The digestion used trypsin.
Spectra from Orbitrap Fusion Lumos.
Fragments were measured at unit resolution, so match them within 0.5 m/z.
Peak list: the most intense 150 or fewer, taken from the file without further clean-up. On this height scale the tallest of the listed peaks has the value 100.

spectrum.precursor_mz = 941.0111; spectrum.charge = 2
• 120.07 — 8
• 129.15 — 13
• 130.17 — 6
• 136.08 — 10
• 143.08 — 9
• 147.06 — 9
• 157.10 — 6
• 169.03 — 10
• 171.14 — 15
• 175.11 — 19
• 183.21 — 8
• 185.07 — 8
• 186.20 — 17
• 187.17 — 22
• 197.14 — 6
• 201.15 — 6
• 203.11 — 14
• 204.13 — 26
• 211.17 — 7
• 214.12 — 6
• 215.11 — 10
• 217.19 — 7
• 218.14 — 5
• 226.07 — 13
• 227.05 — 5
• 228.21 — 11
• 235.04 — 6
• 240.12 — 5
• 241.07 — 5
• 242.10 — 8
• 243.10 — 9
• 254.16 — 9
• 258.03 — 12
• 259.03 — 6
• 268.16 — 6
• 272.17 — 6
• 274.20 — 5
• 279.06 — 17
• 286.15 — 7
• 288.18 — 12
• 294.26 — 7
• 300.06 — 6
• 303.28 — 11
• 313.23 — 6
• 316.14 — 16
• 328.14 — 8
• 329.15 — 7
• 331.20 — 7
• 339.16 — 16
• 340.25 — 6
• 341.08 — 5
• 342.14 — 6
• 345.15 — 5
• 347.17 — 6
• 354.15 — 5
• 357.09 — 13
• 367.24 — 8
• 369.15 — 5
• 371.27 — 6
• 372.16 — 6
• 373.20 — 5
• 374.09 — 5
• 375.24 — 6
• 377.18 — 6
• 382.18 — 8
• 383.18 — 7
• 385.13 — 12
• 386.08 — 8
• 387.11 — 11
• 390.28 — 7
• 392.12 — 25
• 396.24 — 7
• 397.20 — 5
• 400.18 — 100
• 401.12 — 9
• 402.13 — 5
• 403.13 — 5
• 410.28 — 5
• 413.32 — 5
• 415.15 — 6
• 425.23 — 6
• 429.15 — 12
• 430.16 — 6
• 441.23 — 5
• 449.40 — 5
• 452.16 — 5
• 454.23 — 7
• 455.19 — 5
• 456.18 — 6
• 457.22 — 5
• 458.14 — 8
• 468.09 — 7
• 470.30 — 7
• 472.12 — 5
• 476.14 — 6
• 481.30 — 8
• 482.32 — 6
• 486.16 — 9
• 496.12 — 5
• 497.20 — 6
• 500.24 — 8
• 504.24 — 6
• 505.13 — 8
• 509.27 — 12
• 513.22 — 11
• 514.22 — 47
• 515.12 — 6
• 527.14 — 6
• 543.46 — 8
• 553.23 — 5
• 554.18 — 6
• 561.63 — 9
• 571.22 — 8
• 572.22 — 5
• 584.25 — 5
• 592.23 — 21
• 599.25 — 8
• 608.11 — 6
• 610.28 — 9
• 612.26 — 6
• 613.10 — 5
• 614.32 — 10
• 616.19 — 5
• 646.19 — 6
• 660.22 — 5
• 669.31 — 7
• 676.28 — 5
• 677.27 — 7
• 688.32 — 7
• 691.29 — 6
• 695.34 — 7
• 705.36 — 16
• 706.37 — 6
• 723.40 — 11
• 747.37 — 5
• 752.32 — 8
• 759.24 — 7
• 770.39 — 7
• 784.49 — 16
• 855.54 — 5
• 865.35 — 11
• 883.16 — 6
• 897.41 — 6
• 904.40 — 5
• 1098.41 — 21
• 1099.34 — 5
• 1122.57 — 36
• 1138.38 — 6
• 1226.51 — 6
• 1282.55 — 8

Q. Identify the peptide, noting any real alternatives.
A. AVGEELC(cam)PQLGLTIPVGK (prob. 99%)

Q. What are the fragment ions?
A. 129.15 (y(1)-H2O+), 143.08 (a(2)+), 147.06 (y(1)+), 171.14 (b(2)+), 204.13 (y(2)+), 228.21 (b(3)+), 286.15 (y(3)-NH3+), 303.28 (y(3)+), 339.16 (b(4)-H2O+), 357.09 (b(4)+), 382.18 (y(4)-H2O+), 400.18 (y(4)+), 401.12 (y(4)+ 13C), 458.14 (a(5)+), 468.09 (b(5)-H2O+), 486.16 (b(5)+), 513.22 (y(5)+), 599.25 (b(6)+), 614.32 (y(6)+), 759.24 (b(7)+), 784.49 (y(8)+), 1122.57 (y(11)+), 1282.55 (y(12)+)

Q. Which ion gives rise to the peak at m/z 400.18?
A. That's y(4)+ at m/z 400.18, in other words the last 4 residues (PVGK), charge 1+.

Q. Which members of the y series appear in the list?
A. y1, y2, y3, y4, y5, y6, y8, y11 and y12.

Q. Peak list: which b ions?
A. b2, b3, b4, b5, b6 and b7.

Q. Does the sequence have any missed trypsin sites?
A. Zero missed sites.